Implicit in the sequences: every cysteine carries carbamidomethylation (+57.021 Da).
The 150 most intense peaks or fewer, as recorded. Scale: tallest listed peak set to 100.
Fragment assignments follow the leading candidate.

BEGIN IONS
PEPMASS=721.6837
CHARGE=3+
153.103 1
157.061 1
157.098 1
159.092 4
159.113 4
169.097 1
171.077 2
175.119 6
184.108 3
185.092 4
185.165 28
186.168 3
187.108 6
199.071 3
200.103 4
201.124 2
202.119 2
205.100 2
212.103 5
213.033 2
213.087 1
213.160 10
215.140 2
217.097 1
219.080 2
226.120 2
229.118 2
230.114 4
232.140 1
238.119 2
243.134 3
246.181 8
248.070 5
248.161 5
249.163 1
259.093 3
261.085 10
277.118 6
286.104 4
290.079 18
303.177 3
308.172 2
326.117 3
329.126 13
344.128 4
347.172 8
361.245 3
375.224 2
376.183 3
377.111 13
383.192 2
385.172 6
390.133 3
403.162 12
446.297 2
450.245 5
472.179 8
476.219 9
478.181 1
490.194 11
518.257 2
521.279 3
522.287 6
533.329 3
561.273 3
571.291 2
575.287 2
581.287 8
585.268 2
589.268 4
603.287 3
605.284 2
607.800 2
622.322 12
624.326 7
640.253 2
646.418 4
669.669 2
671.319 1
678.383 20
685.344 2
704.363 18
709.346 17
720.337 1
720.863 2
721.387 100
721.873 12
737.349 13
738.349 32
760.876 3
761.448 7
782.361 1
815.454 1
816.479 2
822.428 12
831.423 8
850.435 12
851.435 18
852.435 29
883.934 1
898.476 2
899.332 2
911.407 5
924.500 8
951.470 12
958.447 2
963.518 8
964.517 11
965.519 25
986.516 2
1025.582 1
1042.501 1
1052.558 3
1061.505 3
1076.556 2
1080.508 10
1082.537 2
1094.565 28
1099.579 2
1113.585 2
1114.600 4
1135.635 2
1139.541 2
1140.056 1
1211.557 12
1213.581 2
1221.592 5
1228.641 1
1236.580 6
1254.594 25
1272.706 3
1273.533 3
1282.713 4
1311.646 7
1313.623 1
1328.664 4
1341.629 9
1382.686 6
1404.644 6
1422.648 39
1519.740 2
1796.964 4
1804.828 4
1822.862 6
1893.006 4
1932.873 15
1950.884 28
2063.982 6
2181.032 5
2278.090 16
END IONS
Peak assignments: 185.165 a2; 186.168 a2+i; 213.160 b2; 215.140 y4-17(2+); 246.181 y2; 446.297 y4; 533.329 y5; 575.287 y10-18(2+); 646.418 y6; 761.448 y7; 831.423 y16(2+); 924.500 y8; 1052.558 y9; 1311.646 y12; 1382.686 y13; 1519.740 y14; 1804.828 y17-17; 1932.873 y18-18; 1950.884 y18; 2063.982 y19
Candidate: VIECAAHAGSDQYDLSSLVK
Chance of being right: 99%
Molecular formula: C92H147N25O33S; Calculated mass: 2162.0314 Da; Precursor error: -1.0 ppm; Explained intensity: 15%; Bond coverage: 13 of 19; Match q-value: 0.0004; Order not fixed by the main ion series: E3-C4, G9-D11, S17-L18, V19-K20

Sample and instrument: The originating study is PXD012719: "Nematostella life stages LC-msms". organism=Nematostella vectensis. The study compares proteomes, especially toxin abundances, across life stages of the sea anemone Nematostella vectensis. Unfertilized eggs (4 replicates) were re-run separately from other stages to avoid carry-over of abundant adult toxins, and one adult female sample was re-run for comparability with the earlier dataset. The protease here was trypsin. Spectrometer: Q Exactive. The software merged each recognised isotope cluster into one peak at charge 1.